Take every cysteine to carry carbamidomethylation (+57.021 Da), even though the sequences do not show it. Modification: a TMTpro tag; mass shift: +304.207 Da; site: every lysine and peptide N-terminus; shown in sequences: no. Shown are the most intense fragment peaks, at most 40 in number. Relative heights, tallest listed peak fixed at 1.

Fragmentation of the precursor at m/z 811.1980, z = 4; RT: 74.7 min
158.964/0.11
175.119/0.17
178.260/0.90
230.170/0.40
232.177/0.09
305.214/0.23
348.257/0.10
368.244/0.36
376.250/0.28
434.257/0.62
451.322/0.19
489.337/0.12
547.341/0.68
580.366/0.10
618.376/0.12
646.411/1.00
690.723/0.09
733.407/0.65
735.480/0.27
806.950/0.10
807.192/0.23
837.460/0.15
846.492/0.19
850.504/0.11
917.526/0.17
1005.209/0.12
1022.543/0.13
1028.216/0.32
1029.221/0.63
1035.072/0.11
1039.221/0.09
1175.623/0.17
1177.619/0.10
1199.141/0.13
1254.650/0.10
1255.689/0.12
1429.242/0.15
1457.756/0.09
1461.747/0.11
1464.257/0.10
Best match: ALEDLAQELEKENYHDQKR
Est. probability: 99%
Mass error: +2.1 ppm
Intensity explained: 29%
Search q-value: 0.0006
Protein: Spectrin beta chain, erythrocytic (Sptb, P15508)
Marked peaks: 175.119 [y1] | 735.480 [y3] | 368.244 [y3^2] | 850.504 [y4] | 376.250 [b1] | 489.337 [b2] | 618.376 [b3] | 733.407 [b4] | 846.492 [b5] | 917.526 [b6] | 348.257 [a1] | 806.950 [prec-NH3^4] | 305.214 [tag ion]

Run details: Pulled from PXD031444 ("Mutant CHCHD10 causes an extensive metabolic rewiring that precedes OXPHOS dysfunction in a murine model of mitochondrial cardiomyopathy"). Organism: Mus musculus. Sample details: material: heart. Proteins were cut into peptides with trypsin. Instrument and fragmentation method: Orbitrap Fusion Lumos, HCD.